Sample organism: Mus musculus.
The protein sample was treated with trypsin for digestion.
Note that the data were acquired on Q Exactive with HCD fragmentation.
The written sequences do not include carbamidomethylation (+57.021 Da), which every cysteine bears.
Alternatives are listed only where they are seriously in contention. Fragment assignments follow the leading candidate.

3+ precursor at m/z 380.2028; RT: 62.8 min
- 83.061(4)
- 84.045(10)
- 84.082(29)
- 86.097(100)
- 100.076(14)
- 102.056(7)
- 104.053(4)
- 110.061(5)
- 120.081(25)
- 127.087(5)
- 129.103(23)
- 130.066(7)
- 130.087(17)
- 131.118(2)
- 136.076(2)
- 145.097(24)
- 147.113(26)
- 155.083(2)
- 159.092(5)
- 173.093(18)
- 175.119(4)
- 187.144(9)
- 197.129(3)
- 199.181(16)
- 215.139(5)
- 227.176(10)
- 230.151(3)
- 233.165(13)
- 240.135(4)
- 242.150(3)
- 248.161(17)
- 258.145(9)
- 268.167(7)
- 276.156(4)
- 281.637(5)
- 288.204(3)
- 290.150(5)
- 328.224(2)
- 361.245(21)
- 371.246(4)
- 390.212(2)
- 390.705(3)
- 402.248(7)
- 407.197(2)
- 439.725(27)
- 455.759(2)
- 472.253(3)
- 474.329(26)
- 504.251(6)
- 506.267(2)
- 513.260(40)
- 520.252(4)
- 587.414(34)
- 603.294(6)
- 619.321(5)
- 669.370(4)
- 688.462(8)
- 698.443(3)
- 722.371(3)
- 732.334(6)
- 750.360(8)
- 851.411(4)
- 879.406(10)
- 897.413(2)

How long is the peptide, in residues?
Number of residues: 9.

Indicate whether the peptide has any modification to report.
Negative.

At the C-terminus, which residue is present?
Lysine, i.e. K.

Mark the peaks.
147.113	y1 +K
276.156	y2 +E
407.197	y3 +M
506.267	y4 +V
439.725	y7²⁺ +TRD
513.260	y8²⁺ +F
129.103	y1-H2O
130.087	y1-NH3
258.145	y2-H2O
504.251	y8-H2O²⁺
233.165	a2
472.253	int(TRDV)
520.252	int(FTRD)
84.045	E-H2O immonium
84.082	K-NH3 immonium
86.097	L/I immonium
102.056	E immonium
104.053	M immonium
120.081	F immonium

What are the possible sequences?
LFTRDVMEK - 0.99

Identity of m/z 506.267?
You are looking at y4 at m/z 506.267, which corresponds to the last 4 residues (VMEK), charge 1+.

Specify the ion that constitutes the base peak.
The identity of the m/z 86.097 peak is L/I immonium: the immonium ion of leucine or isoleucine.

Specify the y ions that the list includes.
y1, y2, y3, y4, y7 and y8.

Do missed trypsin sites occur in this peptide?
1 (after R4).